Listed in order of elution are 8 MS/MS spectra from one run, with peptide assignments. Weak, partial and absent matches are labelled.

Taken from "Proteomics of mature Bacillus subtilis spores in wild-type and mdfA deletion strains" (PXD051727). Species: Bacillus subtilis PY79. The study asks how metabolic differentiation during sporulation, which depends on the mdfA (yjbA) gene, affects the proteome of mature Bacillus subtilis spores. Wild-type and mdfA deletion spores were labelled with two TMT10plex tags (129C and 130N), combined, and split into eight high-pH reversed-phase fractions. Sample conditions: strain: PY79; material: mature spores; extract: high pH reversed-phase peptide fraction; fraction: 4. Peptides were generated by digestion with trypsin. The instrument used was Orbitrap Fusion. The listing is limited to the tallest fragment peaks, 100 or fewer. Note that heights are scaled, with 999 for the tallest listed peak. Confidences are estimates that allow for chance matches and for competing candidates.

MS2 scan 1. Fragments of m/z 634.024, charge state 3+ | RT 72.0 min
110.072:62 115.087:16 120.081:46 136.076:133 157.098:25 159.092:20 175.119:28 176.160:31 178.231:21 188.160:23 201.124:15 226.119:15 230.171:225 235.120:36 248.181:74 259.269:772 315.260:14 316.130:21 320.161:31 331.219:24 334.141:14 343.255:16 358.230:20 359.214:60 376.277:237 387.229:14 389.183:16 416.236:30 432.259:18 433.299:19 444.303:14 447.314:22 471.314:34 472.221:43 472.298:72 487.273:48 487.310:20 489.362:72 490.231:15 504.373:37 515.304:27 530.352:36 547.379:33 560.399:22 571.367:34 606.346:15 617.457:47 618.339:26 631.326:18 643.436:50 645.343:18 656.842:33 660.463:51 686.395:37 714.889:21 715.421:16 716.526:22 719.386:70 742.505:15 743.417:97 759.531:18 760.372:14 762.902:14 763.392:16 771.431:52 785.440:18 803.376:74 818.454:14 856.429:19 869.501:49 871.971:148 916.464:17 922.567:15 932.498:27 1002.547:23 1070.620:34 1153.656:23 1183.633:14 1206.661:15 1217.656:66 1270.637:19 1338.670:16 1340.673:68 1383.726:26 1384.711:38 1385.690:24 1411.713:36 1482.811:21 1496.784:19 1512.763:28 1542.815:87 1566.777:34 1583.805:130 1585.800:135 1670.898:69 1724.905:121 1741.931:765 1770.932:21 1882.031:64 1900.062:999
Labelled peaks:
376.277 y1
489.362 y2
560.399 y3
1002.547 y6
714.889 y10^2
771.431 y11^2
359.214 b1
472.298 b2
785.440 b5
1340.673 b9
1411.713 b10
331.219 a1
444.303 a2
1900.062 prec
136.076 imm(Y)
230.171 intact tag
Proposed peptides:
#1 [TMT6plex]-ELANQIYQEALK[TMT6plex] and a sodium ion in place of a proton (+21.982 Da), position not fixed by the fragments	possible
Measured neutral mass: 1899.050 Da

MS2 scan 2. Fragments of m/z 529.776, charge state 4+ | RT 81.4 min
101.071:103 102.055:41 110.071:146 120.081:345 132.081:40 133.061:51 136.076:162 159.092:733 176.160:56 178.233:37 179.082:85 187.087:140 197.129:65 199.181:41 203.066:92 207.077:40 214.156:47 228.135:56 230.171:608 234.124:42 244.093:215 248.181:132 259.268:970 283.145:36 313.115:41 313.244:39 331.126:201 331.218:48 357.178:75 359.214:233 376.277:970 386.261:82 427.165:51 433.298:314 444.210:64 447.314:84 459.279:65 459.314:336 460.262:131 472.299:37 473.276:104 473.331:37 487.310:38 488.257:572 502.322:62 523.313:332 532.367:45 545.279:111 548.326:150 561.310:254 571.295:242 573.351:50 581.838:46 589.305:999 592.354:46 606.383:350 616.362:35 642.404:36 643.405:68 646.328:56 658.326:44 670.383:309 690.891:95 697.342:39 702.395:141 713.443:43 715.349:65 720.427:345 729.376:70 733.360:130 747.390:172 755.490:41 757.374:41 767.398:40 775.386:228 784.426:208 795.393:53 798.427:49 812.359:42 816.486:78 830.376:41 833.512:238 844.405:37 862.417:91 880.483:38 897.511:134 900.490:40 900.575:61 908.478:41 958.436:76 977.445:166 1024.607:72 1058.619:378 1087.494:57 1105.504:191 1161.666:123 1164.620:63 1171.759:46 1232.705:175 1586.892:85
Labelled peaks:
376.277 y1
523.313 y2
670.383 y3
784.426 y4
897.511 y5
359.214 b1
488.257 b2
589.305 b3
775.386 b4
862.417 b5
977.445 b6
1105.504 b7
459.314 y2-64
606.383 y3-64
720.427 y4-64
767.398 y4-17
833.512 y5-64
880.483 y5-17
571.295 b3-18
757.374 b4-18
844.405 b5-18
1087.494 b7-18
331.218 a1
460.262 a2
561.310 a3
747.390 a4
203.066 SD internal
228.135 LN internal
244.093 DQ internal
313.115 SDQ-18 internal
331.126 SDQ internal
357.178 DQI internal
444.210 SDQI internal
101.071 imm(Q)
102.055 imm(E)
120.081 imm(F)
159.092 imm(W)
230.171 intact tag
Proposed peptides:
#1 [TMT6plex]-EETWSDQILNFM[Oxidation]K[TMT6plex] at M+1	confident
Theoretical neutral mass: 2114.0760 Da
Measured neutral mass: 2115.075 Da (M+1 peak)
Residues whose order the peaks leave open: none

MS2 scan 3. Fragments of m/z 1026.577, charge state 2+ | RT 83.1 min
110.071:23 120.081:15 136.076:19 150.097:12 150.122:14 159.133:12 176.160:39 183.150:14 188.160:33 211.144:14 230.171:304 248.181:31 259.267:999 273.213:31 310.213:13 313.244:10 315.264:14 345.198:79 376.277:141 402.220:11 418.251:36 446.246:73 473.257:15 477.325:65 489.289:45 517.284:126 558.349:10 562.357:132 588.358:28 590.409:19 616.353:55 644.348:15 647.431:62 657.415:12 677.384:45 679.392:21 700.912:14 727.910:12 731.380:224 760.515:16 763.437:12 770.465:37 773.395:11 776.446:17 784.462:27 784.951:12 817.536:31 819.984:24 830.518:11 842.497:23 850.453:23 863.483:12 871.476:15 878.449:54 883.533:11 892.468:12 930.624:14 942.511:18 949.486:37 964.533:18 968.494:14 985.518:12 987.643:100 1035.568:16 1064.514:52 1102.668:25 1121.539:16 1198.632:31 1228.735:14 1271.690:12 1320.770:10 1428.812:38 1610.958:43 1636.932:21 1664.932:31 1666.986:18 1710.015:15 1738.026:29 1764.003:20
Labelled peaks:
376.277 y1
477.325 y2
590.409 y3
647.431 y4
760.515 y5
817.536 y6
930.624 y7
987.643 y8
1102.668 y9
1320.770 y11
345.198 b1
446.246 b2
517.284 b3
616.353 b4
731.380 b5
878.449 b6
949.486 b7
1064.514 b8
1121.539 b9
418.251 a2
489.289 a3
588.358 a4
850.453 a6
120.081 imm(F)
230.171 intact tag
Proposed peptides:
#1 [TMT6plex]-DTAVDFAN[Deamidated]GLGLGLTK[TMT6plex] at M+1	probable
Theoretical neutral mass: 2050.1352 Da
Measured neutral mass: 2051.139 Da (M+1 peak)
Residues whose order the peaks leave open: none

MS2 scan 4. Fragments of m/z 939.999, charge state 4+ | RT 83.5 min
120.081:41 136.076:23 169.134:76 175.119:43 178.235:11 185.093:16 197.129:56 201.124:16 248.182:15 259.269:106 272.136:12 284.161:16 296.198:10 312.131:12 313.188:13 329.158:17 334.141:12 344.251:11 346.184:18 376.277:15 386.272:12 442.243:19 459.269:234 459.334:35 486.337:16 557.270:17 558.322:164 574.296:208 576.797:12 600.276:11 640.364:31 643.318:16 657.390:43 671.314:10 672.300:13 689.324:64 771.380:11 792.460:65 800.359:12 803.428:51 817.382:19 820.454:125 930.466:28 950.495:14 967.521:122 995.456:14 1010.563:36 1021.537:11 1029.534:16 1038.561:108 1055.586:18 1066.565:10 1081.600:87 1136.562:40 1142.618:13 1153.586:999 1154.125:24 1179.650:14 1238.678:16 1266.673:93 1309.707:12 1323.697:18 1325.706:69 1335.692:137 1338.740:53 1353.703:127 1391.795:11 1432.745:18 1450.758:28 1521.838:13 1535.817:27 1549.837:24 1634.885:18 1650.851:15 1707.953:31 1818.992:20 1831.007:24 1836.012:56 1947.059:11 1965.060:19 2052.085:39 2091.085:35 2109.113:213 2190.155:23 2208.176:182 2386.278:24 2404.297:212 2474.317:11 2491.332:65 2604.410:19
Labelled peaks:
175.119 y1
346.184 y3
459.269 y4
574.296 y5
689.324 y6
817.382 y7
930.466 y8
1029.534 y9
1142.618 y10
1338.740 y12
1707.953 y16
1836.012 y17
1965.060 y18
2052.085 y19
2109.113 y20
2208.176 y21
1154.125 y22^2
2404.297 y23
2491.332 y24
2604.410 y25
386.272 b1
558.322 b3
657.390 b4
820.454 b5
967.521 b6
1038.561 b7
1153.586 b8
1266.673 b9
1353.703 b10
1450.758 b11
1549.837 b12
272.136 y2-17
329.158 y3-17
442.243 y4-17
557.270 y5-17
671.314 y6-18
672.300 y6-17
800.359 y7-17
1818.992 y17-17
1947.059 y18-18
2091.085 y20-18
2190.155 y21-18
2386.278 y23-18
2474.317 y24-17
640.364 b4-17
803.428 b5-17
950.495 b6-17
1021.537 b7-17
1136.562 b8-17
1335.692 b10-18
1432.745 b11-18
792.460 a5
1010.563 a7
1238.678 a9
1325.706 a10
1521.838 a12
169.134 PV-28 internal
185.093 SP internal
197.129 PV internal
201.124 LS internal
284.161 SPV internal
296.198 PVV internal
334.141 FAD internal
120.081 imm(F)
136.076 imm(Y)
Proposed peptides:
#1 [TMT6plex]-RGDVYFADLSPVVGSEQGGVRPVLVIQN[Deamidated]DIGNR	confident
Theoretical neutral mass: 3755.9798 Da
Measured neutral mass: 3755.967 Da
Residues whose order the peaks leave open: G2-D3, G18-R21, P22-V23, G31-N32

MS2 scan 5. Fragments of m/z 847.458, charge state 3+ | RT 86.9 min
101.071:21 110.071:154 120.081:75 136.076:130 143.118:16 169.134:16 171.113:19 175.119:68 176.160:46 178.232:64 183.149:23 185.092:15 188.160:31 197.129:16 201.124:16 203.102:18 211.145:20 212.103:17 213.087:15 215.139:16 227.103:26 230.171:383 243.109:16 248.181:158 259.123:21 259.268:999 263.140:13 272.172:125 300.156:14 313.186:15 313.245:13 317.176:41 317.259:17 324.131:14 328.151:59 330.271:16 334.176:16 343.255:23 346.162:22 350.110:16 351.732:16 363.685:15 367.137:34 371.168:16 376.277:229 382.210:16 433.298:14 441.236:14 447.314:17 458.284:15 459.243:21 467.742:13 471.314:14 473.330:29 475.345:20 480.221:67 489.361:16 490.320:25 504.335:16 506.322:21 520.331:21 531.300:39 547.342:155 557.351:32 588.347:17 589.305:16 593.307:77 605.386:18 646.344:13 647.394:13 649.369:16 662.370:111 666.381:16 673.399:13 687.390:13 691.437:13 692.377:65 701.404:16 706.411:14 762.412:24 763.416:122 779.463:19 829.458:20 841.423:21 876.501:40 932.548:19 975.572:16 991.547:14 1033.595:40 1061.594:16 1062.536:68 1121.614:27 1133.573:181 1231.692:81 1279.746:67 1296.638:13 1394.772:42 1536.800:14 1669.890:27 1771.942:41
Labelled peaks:
376.277 y1
475.345 y2
647.394 y4
991.547 y7
458.284 b2
557.351 b3
136.076 imm(Y)
230.171 intact tag
Proposed peptides:
#1 [TMT6plex]-DLVPSEGSIGISYGWTGDVK[TMT6plex] at M+2	possible
Measured neutral mass: 2539.352 Da (M+2 peak)

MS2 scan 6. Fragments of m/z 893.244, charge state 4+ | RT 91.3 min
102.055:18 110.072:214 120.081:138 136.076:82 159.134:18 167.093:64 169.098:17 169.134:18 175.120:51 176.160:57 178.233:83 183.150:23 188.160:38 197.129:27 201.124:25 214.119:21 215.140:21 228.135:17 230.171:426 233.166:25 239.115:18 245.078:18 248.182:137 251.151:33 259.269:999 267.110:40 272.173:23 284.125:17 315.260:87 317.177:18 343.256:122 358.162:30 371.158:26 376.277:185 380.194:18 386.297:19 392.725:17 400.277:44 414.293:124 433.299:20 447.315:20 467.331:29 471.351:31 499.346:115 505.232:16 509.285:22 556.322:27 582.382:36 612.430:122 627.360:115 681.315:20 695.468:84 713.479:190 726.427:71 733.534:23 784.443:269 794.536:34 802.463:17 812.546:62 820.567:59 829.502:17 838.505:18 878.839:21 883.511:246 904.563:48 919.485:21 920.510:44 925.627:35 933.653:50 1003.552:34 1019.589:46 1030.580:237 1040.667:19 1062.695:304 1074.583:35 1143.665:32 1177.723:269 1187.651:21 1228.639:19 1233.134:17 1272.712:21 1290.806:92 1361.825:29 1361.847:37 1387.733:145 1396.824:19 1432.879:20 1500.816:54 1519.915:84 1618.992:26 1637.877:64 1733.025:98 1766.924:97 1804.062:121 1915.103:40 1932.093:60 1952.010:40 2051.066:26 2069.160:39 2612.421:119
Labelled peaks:
376.277 y1
733.534 y2
820.567 y3
933.653 y4
467.331 y4^2
1062.695 y5
1177.723 y6
1290.806 y7
1361.847 y8
1432.879 y9
1519.915 y10
1618.992 y11
838.505 y12^2
1733.025 y13
1804.062 y14
343.256 b1
414.293 b2
582.382 b4
784.443 b6
883.511 b7
1030.580 b8
1143.665 b9
1272.712 b10
1387.733 b11
1500.816 b12
1637.877 b13
1766.924 b14
919.485 b15^2
1952.010 b17
2051.066 b18
829.502 y12-18^2
1915.103 y15-18
315.260 a1
386.297 a2
169.098 AP internal
201.124 LS internal
214.119 GGV internal
239.115 HE-28 internal
245.078 ED internal
251.151 LH internal
267.110 HE internal
358.162 IED internal
371.158 PASD internal
380.194 LHE internal
505.232 FIED internal
102.055 imm(E)
110.072 imm(H)
120.081 imm(F)
230.171 intact tag
Proposed peptides:
#1 [TMT6plex]-LAPASDVFIEDLHEAGGVSAALN[Deamidated]ELSK[TMT6plex]K[TMT6plex]	confident
Theoretical neutral mass: 3568.9597 Da
Measured neutral mass: 3568.947 Da
Residues whose order the peaks leave open: P3-A4, S5-D6

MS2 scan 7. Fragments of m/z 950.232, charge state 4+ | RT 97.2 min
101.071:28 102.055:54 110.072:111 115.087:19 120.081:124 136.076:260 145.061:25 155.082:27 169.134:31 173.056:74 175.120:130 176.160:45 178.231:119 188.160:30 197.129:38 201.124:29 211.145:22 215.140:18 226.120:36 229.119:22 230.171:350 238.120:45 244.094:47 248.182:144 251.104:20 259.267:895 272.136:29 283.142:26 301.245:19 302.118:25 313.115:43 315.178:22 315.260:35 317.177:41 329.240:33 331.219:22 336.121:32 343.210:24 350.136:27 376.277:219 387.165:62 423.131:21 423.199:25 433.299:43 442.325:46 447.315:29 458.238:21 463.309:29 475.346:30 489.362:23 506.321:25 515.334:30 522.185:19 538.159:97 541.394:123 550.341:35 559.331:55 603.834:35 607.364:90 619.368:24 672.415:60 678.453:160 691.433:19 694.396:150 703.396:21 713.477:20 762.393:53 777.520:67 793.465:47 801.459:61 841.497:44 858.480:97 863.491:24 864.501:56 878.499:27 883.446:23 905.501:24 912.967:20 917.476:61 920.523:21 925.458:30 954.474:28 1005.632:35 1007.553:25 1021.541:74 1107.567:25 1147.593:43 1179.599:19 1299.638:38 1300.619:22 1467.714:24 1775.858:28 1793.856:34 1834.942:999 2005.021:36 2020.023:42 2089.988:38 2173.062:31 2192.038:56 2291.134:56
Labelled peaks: no ion series assigned
Proposed peptides: no confident match
Measured neutral mass: 3796.899 Da

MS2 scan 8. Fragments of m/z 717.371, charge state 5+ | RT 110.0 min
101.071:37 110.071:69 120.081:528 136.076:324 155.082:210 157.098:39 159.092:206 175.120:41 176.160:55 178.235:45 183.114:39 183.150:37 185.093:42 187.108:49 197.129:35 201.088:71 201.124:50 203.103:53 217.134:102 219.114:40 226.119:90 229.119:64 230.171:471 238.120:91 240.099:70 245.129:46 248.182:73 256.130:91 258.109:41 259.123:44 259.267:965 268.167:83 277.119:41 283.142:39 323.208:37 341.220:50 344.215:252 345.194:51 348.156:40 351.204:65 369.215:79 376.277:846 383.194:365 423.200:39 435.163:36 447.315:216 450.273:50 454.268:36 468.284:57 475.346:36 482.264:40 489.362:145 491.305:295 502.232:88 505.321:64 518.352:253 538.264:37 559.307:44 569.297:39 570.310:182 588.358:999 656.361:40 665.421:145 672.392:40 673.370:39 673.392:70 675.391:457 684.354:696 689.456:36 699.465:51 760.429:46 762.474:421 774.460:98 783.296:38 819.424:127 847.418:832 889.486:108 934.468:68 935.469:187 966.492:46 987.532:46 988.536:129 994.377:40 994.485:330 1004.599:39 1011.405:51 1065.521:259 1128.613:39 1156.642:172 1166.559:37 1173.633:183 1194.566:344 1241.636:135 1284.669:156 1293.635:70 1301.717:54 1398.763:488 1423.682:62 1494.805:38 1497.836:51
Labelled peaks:
376.277 y1
491.305 y2
588.358 y3
675.391 y4
774.460 y5
889.486 y6
1156.642 y9
344.215 b1
570.310 b3
684.354 b4
847.418 b5
994.485 b6
1065.521 b7
1194.566 b8
1293.635 b9
1284.669 y23-18^2
656.361 a4
819.424 a5
966.492 a6
155.082 PG internal
157.098 SP-28 internal
185.093 SP internal
187.108 VS internal
197.129 VP internal
201.088 AE internal
201.124 EV-28 internal
219.114 FA internal
229.119 EV internal
238.120 PGT-18 internal
240.099 EQ-18 internal
256.130 PGT internal
258.109 EQ internal
268.167 PGI internal
348.156 FAE internal
369.215 PGTL internal
383.194 PGID internal
468.284 PGTLV internal
482.264 PGIDV internal
569.297 PGIDVS internal
101.071 imm(Q)
120.081 imm(F)
136.076 imm(Y)
230.171 intact tag
Proposed peptides:
#1 [TMT6plex]-NPENYFAEVEQATFSPGTLVPGIDVSPDK[TMT6plex] at M+3	probable
#2 [TMT6plex]-NPENYFAEVEQ[Deamidated]ATFSPGTLVPGIDVSPDK[TMT6plex] at M+2	unlikely
A deamidated peptide is hard to tell from a heavier isotope of the unmodified one.
Theoretical neutral mass: 3578.8186 Da
Measured neutral mass: 3581.819 Da (M+3 peak)
Residues whose order the peaks leave open: P2-E3, E10-V20, P21-I23